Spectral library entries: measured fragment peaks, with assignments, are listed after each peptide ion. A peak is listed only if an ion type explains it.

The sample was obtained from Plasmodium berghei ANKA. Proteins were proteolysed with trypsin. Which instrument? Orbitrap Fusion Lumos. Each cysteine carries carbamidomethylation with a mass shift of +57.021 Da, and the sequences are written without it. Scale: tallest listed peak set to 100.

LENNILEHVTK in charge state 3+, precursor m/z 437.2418
	129.102[22] y1-H2O
	130.087[17] y1-NH3
	147.113[27] y1
	200.140[18] int. NI-CO
	215.140[75] a2
	226.083[18] int. EN-H2O
	228.134[5] int. NI
	229.094[39] int. NN
	237.135[16] int. HV
	239.115[6] int. EH-CO
	243.135[31] b2
	244.093[10] int. EN
	248.161[22] y2
	249.099[5] int. EH-H2O
	267.110[16] int. EH
	340.126[25] int. ENN-H2O
	342.178[13] int. NNI
	347.231[16] y3
	358.137[9] int. ENN
	366.178[12] int. EHV
	380.194[22] int. LEH
	453.210[9] b4-H2O
	471.221[13] b4
	479.263[21] int. LEHV
	484.289[33] y4
	525.785[8] y9-NH3 2+
	589.816[9] y10-H2O 2+
	595.322[12] y5-H2O
	613.332[42] y5
	726.417[100] y6
	839.502[18] y7
	953.543[12] y8
How sure: 0.99

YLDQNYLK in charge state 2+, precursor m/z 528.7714
	129.102[8] y1-H2O
	130.086[6] y1-NH3
	136.076[100] Imm-Y
	147.113[9] y1
	201.124[4] int. LD-CO
	229.119[4] int. LD
	244.093[5] int. DQ
	249.160[61] a2
	260.197[7] y2
	277.156[10] b2
	358.136[12] int. DQN
	423.259[5] y3
	521.201[9] int. DQNY
	537.304[7] y4
	634.287[5] b5
	665.363[9] y5
	780.391[61] y6
	893.475[21] y7
How sure: 0.99